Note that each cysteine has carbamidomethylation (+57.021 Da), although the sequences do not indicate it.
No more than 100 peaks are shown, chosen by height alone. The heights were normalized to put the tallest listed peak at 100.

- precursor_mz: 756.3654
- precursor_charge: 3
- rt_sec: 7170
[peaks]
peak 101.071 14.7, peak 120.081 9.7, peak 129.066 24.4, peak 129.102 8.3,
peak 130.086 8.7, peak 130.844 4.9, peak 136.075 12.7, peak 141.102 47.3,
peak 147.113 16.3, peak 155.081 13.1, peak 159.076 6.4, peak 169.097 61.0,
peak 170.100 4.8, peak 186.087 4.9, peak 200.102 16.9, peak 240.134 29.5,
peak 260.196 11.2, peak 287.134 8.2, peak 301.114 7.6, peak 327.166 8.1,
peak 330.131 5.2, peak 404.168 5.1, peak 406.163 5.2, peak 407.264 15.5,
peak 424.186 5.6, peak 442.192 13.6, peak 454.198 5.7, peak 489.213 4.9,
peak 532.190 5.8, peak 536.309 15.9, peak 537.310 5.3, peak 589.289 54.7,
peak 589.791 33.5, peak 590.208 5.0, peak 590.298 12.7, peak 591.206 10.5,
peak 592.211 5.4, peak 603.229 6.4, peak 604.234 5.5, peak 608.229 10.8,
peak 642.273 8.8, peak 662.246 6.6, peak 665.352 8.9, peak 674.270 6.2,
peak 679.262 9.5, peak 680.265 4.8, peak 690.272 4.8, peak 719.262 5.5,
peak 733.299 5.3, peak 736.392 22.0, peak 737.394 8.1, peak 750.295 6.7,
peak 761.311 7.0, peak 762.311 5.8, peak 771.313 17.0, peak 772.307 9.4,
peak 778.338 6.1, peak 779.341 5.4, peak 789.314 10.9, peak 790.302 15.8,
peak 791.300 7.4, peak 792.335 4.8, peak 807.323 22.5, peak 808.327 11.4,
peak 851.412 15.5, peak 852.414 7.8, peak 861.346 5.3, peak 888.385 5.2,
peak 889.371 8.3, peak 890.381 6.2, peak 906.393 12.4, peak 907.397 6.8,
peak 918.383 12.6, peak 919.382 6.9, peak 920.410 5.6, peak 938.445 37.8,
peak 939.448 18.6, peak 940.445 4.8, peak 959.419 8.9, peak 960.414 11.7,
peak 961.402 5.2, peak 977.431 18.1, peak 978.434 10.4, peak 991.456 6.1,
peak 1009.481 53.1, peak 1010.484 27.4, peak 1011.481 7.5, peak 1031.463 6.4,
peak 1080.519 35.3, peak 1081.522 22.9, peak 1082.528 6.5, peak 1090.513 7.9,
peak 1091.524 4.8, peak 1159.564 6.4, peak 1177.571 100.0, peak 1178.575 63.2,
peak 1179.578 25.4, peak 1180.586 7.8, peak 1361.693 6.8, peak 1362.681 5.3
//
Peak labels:
a2+: 101.071
immonium F: 120.081
b2+: 129.066
y1-H2O+: 129.102
y1-NH3+: 130.086
immonium Y: 136.075
internal PA-CO: 141.102
y1+: 147.113
internal AS: 159.076
internal PA: 169.097
internal PA M+1: 170.100
internal NA: 186.087
b3+: 200.102
internal PAA: 240.134
y2+: 260.196
b4+: 287.134
internal DNA: 301.114
internal PAAS: 327.166
internal AEE: 330.131
internal EEF: 406.163
y3+: 407.264
internal PAASD: 442.192
b6-H2O+: 489.213
y4+: 536.309
y4+ M+1: 537.310
y11++: 589.289
y11++ M+1: 589.791
y11++ M+2: 590.298
y5+: 665.352
b8-NH3+: 719.262
y6+: 736.392
y6+ M+1: 737.394
b9-H2O+: 789.314
b9-NH3+: 790.302
b9-NH3+ M+1: 791.300
b9+: 807.323
b9+ M+1: 808.327
y7+: 851.412
y7+ M+1: 852.414
b10-H2O+: 888.385
b10-NH3+: 889.371
b10-NH3+ M+1: 890.381
b10+: 906.393
b10+ M+1: 907.397
y8+: 938.445
y8+ M+1: 939.448
y8+ M+2: 940.445
b11-H2O+: 959.419
b11+: 977.431
b11+ M+1: 978.434
y9+: 1009.481
y9+ M+1: 1010.484
y9+ M+2: 1011.481
y10+: 1080.519
y10+ M+1: 1081.522
y10+ M+2: 1082.528
b12+: 1090.513
b12+ M+1: 1091.524
y11-H2O+: 1159.564
y11+: 1177.571
y11+ M+1: 1178.575
y11+ M+2: 1179.578
y11+ M+3: 1180.586
y13+: 1361.693
Ranked matches:
* GAASGYDNAVALPAASDAEEFLK (prob. 0.99)
Mods: none; Molecular formula: C99H151N25O36; Calculated mass: 2266.0754 Da; Mass error: -0.4 ppm; Observed mass: 2266.074 Da; Residues the ladder does not order: G1-A2, G5-A9

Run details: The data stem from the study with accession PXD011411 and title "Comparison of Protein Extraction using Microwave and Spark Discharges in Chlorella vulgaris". The sample analysed here came from Chlorella vulgaris. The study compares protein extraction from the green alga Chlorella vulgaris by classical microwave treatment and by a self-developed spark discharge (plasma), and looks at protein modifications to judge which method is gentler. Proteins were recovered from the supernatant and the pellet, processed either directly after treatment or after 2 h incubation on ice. Recorded for this sample: material: whole cells; treatment: spark discharge; extract: pellet; time: directly processed. The protein sample was treated with trypsin for digestion. The fragmentation method was HCD, and the measurements were made on Q Exactive.